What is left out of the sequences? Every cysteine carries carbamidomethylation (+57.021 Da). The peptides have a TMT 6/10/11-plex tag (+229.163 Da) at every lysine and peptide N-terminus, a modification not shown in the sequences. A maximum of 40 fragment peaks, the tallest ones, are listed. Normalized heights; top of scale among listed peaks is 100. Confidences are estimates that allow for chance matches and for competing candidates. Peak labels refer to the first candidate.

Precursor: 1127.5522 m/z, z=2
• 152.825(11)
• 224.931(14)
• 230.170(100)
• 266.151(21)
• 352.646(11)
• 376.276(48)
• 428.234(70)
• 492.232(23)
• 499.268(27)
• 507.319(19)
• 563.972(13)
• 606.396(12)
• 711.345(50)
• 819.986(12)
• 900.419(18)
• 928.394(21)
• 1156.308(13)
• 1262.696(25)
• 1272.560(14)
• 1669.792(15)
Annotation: 376.276 y(1) +K; 507.319 y(2) +M; 606.396 y(3) +V; 1262.696 y(9); 492.232 b(2) +M[Oxidation]D; 428.234 b(2)-CH4SO; 266.151 int PPA; 230.170 tag ion
Best candidate: M[Oxidation]DAPDGCPPAVYEVMK
P(correct): 0.90
Monoisotopic mass: 2253.0885 Da; Explained intensity: 59%; Bond coverage: 5 of 15; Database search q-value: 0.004; From protein: Tyrosine-protein kinase CSK (CSK, P41240); Organism: Homo sapiens; Precursor neutral mass: 2253.090 Da; Order not fixed by the main ion series: M1-D2, A3-C7, P8-E13

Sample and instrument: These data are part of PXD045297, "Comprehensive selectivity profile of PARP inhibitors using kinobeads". Taxonomy: Homo sapiens. Sample conditions: material: lysate mix of HEK293, K-562, HepG2 cells and placenta; method: kinobeads pull-down, TMT labelled. The peptides result from digestion with trypsin.